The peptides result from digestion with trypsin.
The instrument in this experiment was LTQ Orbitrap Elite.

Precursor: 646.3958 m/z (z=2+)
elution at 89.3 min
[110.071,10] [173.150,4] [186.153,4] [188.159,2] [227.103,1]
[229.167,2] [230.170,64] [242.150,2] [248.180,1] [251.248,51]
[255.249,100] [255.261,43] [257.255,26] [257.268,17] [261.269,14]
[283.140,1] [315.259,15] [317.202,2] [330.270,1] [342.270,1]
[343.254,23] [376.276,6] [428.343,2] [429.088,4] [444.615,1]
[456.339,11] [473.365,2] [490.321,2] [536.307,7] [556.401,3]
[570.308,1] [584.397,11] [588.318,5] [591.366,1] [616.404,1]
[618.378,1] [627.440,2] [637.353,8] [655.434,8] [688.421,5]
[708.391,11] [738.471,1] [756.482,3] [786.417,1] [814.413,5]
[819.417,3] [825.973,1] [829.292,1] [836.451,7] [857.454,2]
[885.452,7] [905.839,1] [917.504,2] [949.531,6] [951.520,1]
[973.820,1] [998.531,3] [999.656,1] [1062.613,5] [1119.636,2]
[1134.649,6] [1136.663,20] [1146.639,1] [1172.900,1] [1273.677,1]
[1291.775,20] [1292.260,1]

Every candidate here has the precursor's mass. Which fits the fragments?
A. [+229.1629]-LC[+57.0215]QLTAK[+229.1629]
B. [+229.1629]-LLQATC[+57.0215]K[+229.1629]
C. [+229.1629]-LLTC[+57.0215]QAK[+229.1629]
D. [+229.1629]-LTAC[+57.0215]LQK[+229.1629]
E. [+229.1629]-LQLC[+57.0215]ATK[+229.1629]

Chosen: B ([+229.1629]-LLQATC[+57.0215]K[+229.1629]). Series b and y, matched ions: 3 for A, 11 for B, 5 for C, 3 for D and 5 for E.

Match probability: 0.99
Fragment matches: 376.276 [y1]; 536.307 [y2]; 637.353 [y3]; 708.391 [y4]; 836.451 [y5]; 949.531 [y6]; 343.254 [b1]; 456.339 [b2]; 584.397 [b3]; 655.434 [b4]; 756.482 [b5]; 819.417 [y5-NH3]; 738.471 [b5-H2O]; 315.259 [a1]; 428.343 [a2]; 556.401 [a3]; 627.440 [a4]; 1291.775 [precursor]; 230.170 [tag ion]